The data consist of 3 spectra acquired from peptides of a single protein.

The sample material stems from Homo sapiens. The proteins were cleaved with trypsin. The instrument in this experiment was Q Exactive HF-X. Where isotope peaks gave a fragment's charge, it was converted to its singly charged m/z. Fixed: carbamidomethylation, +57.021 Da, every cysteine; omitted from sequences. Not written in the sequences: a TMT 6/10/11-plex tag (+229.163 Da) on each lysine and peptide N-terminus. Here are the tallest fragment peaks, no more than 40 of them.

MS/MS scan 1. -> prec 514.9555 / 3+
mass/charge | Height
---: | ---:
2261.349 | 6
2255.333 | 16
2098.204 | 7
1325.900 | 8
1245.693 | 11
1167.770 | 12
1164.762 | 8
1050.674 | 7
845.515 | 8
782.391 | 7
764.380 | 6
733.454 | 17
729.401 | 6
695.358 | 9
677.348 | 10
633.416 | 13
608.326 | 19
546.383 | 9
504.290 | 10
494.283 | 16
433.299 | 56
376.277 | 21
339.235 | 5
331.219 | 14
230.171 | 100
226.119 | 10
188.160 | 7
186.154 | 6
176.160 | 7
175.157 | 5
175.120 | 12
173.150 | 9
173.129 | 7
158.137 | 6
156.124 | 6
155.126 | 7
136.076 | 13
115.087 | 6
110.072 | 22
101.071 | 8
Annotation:
376.277,y1
433.299,y2
546.383,y3
633.416,y4
331.219,b1
494.283,b2
608.326,b3
695.358,b4
782.391,b5
677.348,b4-H2O
764.380,b5-H2O
101.071,imm(Q)
136.076,imm(Y)
230.171,intact tag
Interpretation: TYNSSQSIGK
Reliability: high

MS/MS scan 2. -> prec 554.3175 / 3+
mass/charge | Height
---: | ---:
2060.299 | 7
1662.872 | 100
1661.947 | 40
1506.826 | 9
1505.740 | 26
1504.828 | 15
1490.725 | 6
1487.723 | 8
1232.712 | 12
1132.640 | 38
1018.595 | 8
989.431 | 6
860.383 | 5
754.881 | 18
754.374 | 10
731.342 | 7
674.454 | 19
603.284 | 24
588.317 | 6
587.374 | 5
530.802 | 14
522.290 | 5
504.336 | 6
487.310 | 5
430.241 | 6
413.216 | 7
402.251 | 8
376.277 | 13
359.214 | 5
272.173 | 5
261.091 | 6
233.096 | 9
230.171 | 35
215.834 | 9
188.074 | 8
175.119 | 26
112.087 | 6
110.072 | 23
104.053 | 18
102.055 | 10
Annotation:
175.119,y1
430.241,y4
674.454,b2
1018.595,b5
1132.640,b6
413.216,y4-NH3
102.055,imm(E)
112.087,imm(R-NH3)
230.171,intact tag
Interpretation: KSQSENVPASR
Reliability: high

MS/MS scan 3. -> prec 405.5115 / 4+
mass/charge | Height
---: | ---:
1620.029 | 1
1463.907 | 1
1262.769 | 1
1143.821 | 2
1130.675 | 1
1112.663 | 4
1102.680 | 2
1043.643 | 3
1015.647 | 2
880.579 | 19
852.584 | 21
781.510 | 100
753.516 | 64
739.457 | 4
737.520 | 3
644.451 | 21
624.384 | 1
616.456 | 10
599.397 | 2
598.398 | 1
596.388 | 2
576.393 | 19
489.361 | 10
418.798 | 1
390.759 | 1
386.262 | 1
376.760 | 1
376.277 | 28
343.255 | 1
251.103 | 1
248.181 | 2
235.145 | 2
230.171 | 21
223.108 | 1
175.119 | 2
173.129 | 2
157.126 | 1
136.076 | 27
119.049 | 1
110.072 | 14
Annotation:
376.277,y1
489.361,y2
576.393,y3
739.457,y4
644.451,b2
781.510,b3
880.579,b4
1043.643,b5
1130.675,b6
1112.663,b6-H2O
616.456,a2
753.516,a3
852.584,a4
1015.647,a5
1102.680,a6
223.108,YS-CO internal
251.103,YS internal
110.072,imm(H)
136.076,imm(Y)
230.171,intact tag
Interpretation: GKHVYSIK
Reliability: high

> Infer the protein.
Zinc finger protein 292 (ZNF292, O60281).